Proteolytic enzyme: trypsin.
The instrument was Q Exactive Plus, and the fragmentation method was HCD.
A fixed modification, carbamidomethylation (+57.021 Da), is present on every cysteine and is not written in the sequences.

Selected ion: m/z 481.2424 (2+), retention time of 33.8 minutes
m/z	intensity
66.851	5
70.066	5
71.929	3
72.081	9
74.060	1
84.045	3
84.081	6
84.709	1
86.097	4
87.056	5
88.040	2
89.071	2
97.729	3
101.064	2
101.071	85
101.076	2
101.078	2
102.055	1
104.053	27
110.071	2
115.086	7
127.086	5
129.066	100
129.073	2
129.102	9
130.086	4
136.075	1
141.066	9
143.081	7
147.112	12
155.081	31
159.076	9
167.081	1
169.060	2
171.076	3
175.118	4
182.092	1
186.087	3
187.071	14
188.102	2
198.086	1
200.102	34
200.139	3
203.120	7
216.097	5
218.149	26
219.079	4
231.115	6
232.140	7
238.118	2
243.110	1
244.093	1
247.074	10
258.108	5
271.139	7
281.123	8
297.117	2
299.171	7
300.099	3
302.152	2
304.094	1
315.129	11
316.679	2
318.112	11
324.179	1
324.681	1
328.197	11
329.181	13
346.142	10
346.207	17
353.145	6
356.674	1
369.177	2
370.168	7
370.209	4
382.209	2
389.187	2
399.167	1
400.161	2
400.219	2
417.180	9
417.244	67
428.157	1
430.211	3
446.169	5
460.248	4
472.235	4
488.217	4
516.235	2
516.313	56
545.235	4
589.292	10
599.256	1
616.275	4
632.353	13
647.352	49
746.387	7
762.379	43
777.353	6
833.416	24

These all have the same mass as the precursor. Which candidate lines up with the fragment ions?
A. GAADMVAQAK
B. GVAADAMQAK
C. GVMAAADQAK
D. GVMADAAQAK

Option: A; peptide: GAADMVAQAK. Totals of matched b and y ions: 15 for A, 5 for B, 5 for C and 6 for D.

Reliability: very strong, 99%
Fragment assignments: 147.112 is y1 +K | 218.149 is y2 +A | 346.207 is y3 +Q | 417.244 is y4 +A | 516.313 is y5 +V | 647.352 is y6 +M | 324.179 is y6²⁺ | 762.379 is y7 +D | 833.416 is y8 +A | 129.066 is b2 +GA | 200.102 is b3 +A | 315.129 is b4 +D | 446.169 is b5 +M | 545.235 is b6 +V | 616.275 is b7 +A | 129.102 is y1-H2O | 130.086 is y1-NH3 | 200.139 is y2-H2O | 328.197 is y3-H2O | 329.181 is y3-NH3 | 400.219 is y4-NH3 | 182.092 is b3-H2O | 297.117 is b4-H2O | 428.157 is b5-H2O | 101.071 is a2 | 472.235 is prec-H2O²⁺ | 115.086 is int. AA-CO | 143.081 is int. AA | 159.076 is int. AD-CO | 187.071 is int. AD | 203.120 is int. MV-CO | 219.079 is int. DM-CO | 231.115 is int. MV | 247.074 is int. DM | 258.108 is int. AAD | 271.139 is int. AQA | 299.171 is int. VAQ | 302.152 is int. MVA | 318.112 is int. ADM | 346.142 is int. DMV | 370.209 is int. VAQA | 417.180 is int. ADMV | 430.211 is int. MVAQ | 72.081 is immonium V | 84.045 is immonium Q-NH3 | 84.081 is immonium K-NH3 | 88.040 is immonium D | 104.053 is immonium M